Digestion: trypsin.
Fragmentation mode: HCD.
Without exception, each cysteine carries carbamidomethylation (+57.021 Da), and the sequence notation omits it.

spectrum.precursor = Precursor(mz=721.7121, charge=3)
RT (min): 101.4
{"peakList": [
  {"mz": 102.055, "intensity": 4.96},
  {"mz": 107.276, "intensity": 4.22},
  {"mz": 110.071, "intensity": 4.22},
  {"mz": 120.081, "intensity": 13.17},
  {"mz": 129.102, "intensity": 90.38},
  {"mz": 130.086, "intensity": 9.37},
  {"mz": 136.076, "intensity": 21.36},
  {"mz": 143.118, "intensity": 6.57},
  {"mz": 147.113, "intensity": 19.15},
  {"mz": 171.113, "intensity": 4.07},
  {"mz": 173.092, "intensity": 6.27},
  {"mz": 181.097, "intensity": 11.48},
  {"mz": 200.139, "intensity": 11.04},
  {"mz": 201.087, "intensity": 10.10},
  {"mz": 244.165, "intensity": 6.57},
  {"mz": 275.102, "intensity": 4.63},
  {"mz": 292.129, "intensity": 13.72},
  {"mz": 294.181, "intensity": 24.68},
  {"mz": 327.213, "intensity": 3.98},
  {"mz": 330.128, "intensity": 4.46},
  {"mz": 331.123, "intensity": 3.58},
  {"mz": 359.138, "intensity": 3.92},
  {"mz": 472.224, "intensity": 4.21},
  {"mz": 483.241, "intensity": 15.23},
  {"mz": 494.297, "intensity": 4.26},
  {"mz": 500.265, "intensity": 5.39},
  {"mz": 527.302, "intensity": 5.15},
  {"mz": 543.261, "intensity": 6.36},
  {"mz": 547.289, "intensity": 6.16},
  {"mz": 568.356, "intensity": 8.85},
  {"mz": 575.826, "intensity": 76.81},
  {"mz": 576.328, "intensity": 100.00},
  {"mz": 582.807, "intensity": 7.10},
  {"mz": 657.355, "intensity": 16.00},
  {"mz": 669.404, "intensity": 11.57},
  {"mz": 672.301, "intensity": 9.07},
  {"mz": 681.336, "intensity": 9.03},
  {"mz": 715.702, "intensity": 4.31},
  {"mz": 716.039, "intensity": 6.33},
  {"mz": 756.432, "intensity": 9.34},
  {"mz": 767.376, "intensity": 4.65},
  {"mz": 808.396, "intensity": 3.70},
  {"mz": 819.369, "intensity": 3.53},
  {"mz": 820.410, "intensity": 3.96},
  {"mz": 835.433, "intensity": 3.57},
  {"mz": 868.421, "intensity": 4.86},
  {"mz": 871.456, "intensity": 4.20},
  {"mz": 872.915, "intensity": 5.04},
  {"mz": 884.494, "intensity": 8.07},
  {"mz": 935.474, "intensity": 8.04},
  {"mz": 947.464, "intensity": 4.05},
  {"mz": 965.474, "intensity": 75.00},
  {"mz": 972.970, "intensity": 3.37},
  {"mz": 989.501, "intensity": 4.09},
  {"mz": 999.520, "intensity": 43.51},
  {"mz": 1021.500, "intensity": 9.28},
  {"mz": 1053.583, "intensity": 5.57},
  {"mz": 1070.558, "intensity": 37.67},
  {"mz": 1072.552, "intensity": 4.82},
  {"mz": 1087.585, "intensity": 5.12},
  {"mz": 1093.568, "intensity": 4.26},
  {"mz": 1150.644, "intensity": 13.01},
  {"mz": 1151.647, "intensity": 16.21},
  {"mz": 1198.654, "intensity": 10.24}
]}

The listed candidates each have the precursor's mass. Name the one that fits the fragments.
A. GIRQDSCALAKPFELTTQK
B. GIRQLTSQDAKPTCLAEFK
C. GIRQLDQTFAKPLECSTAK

Best fit: B
b and y ions matched: 3 for A, 21 for B and 5 for C.

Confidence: 0.99
Identified fragments: 147.113 [y1], 294.181 [y2], 767.376 [y6], 868.421 [y7], 965.474 [y8], 483.241 [y8++], 1093.568 [y9], 547.289 [y9++], 582.807 [y10++], 171.113 [b2], 327.213 [b3], 568.356 [b5], 669.404 [b6], 756.432 [b7], 884.494 [b8], 999.520 [b9], 500.265 [b9++], 1070.558 [b10], 1198.654 [b11], 835.433 [b15++], 935.474 [b17++], 129.102 [y1-H2O], 130.086 [y1-NH3], 947.464 [y8-H2O], 143.118 [a2], 715.702 [prec-H2O+++], 716.039 [prec-NH3+++], 173.092 [int(AE-CO)], 200.139 [int(AK)], 201.087 [int(AE)], 331.123 [int(SQD)], 359.138 [int(PTC)], 472.224 [int(PTCL)], 543.261 [int(PTCLA)], 672.301 [int(PTCLAE)], 102.055 [imm E], 120.081 [imm F]